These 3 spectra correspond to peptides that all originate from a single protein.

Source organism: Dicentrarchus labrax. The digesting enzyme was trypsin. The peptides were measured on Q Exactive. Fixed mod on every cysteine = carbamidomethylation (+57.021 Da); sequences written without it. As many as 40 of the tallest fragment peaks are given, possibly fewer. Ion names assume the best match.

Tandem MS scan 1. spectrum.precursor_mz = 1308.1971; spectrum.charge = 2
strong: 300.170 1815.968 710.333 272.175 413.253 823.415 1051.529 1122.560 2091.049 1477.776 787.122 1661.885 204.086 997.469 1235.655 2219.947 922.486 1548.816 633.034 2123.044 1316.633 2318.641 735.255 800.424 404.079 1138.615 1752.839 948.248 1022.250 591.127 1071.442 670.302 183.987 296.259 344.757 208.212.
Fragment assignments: a2 (272.175), b2 (300.170), b3 (413.253), y6 (710.333), y7 (823.415), y8 (922.486), y9 (1051.529), y10 (1122.560), b10 (1138.615), y11 (1235.655), y13 (1477.776), y14 (1548.816), y15 (1661.885), y17 (1815.968)
Proposed peptide: WLLLCNPGLAELIAEVIGEDYVK (99%)

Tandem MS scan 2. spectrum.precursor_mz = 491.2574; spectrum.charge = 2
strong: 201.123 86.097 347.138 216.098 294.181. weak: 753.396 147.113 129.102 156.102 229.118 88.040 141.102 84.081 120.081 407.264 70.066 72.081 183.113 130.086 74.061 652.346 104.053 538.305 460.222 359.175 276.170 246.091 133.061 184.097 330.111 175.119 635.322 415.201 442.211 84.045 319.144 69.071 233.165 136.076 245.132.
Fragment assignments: immonium T (74.061), immonium K-NH3 (84.081), immonium L/I (86.097), a1 (88.040), immonium M (104.053), immonium F (120.081), y1-H2O (129.102), y1-NH3 (130.086), y1 (147.113), a2 (201.123), internal-TN (216.098), b2 (229.118), internal-ML (245.132), internal-NM (246.091), y2-H2O (276.170), y2 (294.181), internal-TNM (347.138), internal-NML (359.175), y3 (407.264), internal-ITNM (460.222), y4 (538.305), y5-NH3 (635.322), y5 (652.346), y6 (753.396)
Proposed peptide: DITNMLFK (99%)

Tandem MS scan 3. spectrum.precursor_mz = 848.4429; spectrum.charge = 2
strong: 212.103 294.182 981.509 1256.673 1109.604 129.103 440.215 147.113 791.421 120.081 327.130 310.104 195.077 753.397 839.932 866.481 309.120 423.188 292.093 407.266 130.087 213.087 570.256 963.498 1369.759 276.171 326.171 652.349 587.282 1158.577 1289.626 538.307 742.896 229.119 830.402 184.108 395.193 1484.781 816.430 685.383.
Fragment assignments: immonium F (120.081), y1-H2O (129.103), y1-NH3 (130.087), y1 (147.113), a2 (184.108), b2-NH3 (195.077), b2 (212.103), internal-PD (213.087), internal-DL (229.119), y2-H2O (276.171), y2 (294.182), b3-H2O (309.120), b3-NH3 (310.104), internal-PDL (326.171), b3 (327.130), y3 (407.266), b4-NH3 (423.188), b4 (440.215), y4 (538.307), b5-NH3 (570.256), b5 (587.282), y5 (652.349), y11++ (685.383), y12++ (742.896), y6 (753.397), y13++ (791.421), b7 (830.402), precursor-NH3++ (839.932), y7 (866.481), y8-H2O (963.498), y8 (981.509), y9 (1109.604), b10 (1158.577), y10 (1256.673), b11 (1289.626), y11 (1369.759), y12 (1484.781)
Proposed peptide: NPDLFKDITNMLFK (99%)

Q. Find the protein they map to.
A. Alpha-1,4 glucan phosphorylase (pygl, A0A8C4IMS3).

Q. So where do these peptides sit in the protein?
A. WLLLCNPGLAELIAEVIGEDYVK (529-551), NPDLFKDITNMLFK (792-805), DITNMLFK (798-805).

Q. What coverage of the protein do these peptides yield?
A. 37 of 892 residues, which is 4%.